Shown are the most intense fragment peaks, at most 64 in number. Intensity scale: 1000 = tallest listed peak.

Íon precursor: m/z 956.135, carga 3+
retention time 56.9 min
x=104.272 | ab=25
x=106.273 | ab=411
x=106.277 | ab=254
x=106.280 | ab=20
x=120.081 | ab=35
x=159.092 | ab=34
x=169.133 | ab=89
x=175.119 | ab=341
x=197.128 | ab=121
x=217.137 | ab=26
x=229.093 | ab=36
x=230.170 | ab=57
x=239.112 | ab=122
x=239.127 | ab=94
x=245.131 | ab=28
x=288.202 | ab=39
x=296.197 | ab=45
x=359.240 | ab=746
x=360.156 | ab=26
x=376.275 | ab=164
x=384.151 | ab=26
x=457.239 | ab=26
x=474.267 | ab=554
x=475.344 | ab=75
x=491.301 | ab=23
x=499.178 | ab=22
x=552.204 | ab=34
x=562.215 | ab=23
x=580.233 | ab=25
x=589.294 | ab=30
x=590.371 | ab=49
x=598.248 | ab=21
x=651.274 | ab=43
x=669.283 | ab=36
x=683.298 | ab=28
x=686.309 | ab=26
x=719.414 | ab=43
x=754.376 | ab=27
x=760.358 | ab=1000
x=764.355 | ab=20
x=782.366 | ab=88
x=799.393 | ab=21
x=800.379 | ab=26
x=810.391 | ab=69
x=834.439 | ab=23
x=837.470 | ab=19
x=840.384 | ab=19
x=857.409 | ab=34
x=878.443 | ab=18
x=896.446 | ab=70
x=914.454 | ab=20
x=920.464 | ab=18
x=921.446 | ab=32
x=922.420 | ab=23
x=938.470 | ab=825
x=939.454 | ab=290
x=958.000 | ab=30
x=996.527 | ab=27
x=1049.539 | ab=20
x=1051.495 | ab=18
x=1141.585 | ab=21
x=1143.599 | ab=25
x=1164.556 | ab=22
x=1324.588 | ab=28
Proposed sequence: MLLSDGTFWPVPVVC(+57.02)DTNDEDVK(+229.16) 0.90
Modifications: carbamidomethylation on C15 and a TMT 6/10/11-plex tag on K23; Monoisotopic mass: 2865.3768 Da; Protein: sulfate adenylyltransferase (sat, A0A6P1ZKR7); Location: 73-95; Organism: Oceanidesulfovibrio marinus; Residues the ladder does not order: M1-L2, L3-W9, P10-V11, P12-V14, T17-N18
Annotated peaks:
x=104.272 | ab=25 | label=n/a
x=106.273 | ab=411 | label=n/a
x=106.277 | ab=254 | label=n/a
x=106.280 | ab=20 | label=n/a
x=120.081 | ab=35 | label=F immonium
x=159.092 | ab=34 | label=W immonium
x=169.133 | ab=89 | label=n/a
x=175.119 | ab=341 | label=n/a
x=197.128 | ab=121 | label=n/a
x=217.137 | ab=26 | label=a2+
x=229.093 | ab=36 | label=n/a
x=230.170 | ab=57 | label=whole tag
x=239.112 | ab=122 | label=n/a
x=239.127 | ab=94 | label=n/a
x=245.131 | ab=28 | label=b2+
x=288.202 | ab=39 | label=n/a
x=296.197 | ab=45 | label=n/a
x=359.240 | ab=746 | label=n/a
x=360.156 | ab=26 | label=n/a
x=376.275 | ab=164 | label=y1+
x=384.151 | ab=26 | label=n/a
x=457.239 | ab=26 | label=n/a
x=474.267 | ab=554 | label=n/a
x=475.344 | ab=75 | label=y2+
x=491.301 | ab=23 | label=n/a
x=499.178 | ab=22 | label=n/a
x=552.204 | ab=34 | label=n/a
x=562.215 | ab=23 | label=n/a
x=580.233 | ab=25 | label=n/a
x=589.294 | ab=30 | label=n/a
x=590.371 | ab=49 | label=y3+
x=598.248 | ab=21 | label=n/a
x=651.274 | ab=43 | label=n/a
x=669.283 | ab=36 | label=n/a
x=683.298 | ab=28 | label=n/a
x=686.309 | ab=26 | label=n/a
x=719.414 | ab=43 | label=y4+
x=754.376 | ab=27 | label=n/a
x=760.358 | ab=1000 | label=n/a
x=764.355 | ab=20 | label=n/a
x=782.366 | ab=88 | label=n/a
x=799.393 | ab=21 | label=n/a
x=800.379 | ab=26 | label=n/a
x=810.391 | ab=69 | label=y12++
x=834.439 | ab=23 | label=y5+
x=837.470 | ab=19 | label=n/a
x=840.384 | ab=19 | label=n/a
x=857.409 | ab=34 | label=n/a
x=878.443 | ab=18 | label=n/a
x=896.446 | ab=70 | label=n/a
x=914.454 | ab=20 | label=n/a
x=920.464 | ab=18 | label=n/a
x=921.446 | ab=32 | label=n/a
x=922.420 | ab=23 | label=n/a
x=938.470 | ab=825 | label=n/a
x=939.454 | ab=290 | label=n/a
x=958.000 | ab=30 | label=n/a
x=996.527 | ab=27 | label=n/a
x=1049.539 | ab=20 | label=y7+
x=1051.495 | ab=18 | label=b9+
x=1141.585 | ab=21 | label=n/a
x=1143.599 | ab=25 | label=n/a
x=1164.556 | ab=22 | label=y8+
x=1324.588 | ab=28 | label=y9+

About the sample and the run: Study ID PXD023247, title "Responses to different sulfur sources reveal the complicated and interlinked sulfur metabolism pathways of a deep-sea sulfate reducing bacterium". The specimen is from Oceanidesulfovibrio marinus. Recorded for this sample: run type: fraction series; strain: CS1; material: cells. Enzymatic digestion was performed using trypsin. Acquisition details: instrument Q Exactive Plus, fragmentation HCD.